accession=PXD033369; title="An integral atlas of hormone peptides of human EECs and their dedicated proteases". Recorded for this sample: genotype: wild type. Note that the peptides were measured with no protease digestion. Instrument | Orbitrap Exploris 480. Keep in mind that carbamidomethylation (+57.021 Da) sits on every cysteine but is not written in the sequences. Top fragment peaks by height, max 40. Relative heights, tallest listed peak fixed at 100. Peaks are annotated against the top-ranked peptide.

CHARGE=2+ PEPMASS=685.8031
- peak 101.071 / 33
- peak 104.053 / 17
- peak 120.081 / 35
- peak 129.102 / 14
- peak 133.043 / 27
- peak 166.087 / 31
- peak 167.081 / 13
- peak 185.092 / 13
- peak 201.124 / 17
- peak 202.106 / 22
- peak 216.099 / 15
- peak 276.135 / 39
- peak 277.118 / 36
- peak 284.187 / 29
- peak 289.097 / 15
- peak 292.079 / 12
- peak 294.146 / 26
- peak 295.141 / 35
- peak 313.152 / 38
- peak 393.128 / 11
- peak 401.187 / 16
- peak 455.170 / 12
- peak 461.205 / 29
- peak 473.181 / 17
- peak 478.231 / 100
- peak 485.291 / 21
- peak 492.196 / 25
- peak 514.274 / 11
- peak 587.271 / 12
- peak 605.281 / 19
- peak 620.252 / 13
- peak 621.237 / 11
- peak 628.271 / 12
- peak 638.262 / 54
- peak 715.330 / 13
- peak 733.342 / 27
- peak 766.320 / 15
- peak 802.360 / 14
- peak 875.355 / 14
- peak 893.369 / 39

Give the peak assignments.
y1 +F at 166.087; y2 +Q at 294.146; y4 +PS at 478.231; y5 +C at 638.262; y7 +GA at 766.320; b2 +VT at 201.124; b4 +MC at 492.196; b5 +I at 605.281; b7 +GA at 733.342; b8 +C at 893.369; y2-H2O at 276.135; y2-NH3 at 277.118; y4-NH3 at 461.205; y5-H2O at 620.252; y5-NH3 at 621.237; b5-H2O at 587.271; b7-H2O at 715.330; b8-H2O at 875.355; int. PS-H2O at 167.081; int. PS at 185.092; int. SQ at 216.099; int. GAC at 289.097; int. MC at 292.079; int. PSQ-H2O at 295.141; int. PSQ at 313.152; int. TMC at 393.128; int. CPSQ at 473.181; Q immonium at 101.071; M immonium at 104.053; F immonium at 120.081; C(cam) immonium at 133.043

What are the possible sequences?
VTMCIGACPSQF (confidence 99%)

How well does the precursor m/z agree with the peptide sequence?
The mass error is +6.4 ppm, as the calculated m/z is 685.7987.